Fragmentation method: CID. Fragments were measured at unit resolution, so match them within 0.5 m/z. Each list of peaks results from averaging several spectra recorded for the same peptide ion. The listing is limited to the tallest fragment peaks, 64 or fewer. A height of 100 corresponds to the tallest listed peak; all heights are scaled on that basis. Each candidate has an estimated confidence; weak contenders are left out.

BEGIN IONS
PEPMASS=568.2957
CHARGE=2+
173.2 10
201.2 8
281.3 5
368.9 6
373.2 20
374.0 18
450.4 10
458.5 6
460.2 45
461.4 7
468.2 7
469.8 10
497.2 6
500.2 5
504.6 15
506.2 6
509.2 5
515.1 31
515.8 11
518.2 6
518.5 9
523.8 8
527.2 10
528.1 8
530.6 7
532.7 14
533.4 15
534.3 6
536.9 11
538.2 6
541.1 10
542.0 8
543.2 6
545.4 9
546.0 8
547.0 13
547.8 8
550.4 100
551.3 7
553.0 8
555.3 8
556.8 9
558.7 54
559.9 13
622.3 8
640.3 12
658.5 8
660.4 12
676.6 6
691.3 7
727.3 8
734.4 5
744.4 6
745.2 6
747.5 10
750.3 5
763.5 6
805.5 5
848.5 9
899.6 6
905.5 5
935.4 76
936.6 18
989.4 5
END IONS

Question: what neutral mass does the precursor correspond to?
The expression (m/z − 1.00728) × 2 evaluates to 1134.577 Da.

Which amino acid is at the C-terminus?
The residue is lysine (K).

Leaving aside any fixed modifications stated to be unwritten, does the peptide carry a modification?
No, none to report.

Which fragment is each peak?
373.2 y3, 460.2 y4, 660.4 y6, 747.5 y7, 848.5 y8, 935.4 y9, 201.2 b2, 763.5 b8, 989.4 b10, 555.3 y5-H2O, 545.4 b6-H2O, 658.5 b7-H2O, 173.2 a2, 461.4 y4 13C, 936.6 y9 13C

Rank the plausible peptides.
SISTSSISPEK
Probability: 99%

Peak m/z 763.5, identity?
What appears at m/z 763.5 is b8, namely the first 8 residues (SISTSSIS), charge 1+.

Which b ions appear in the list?
b2, b8 and b10.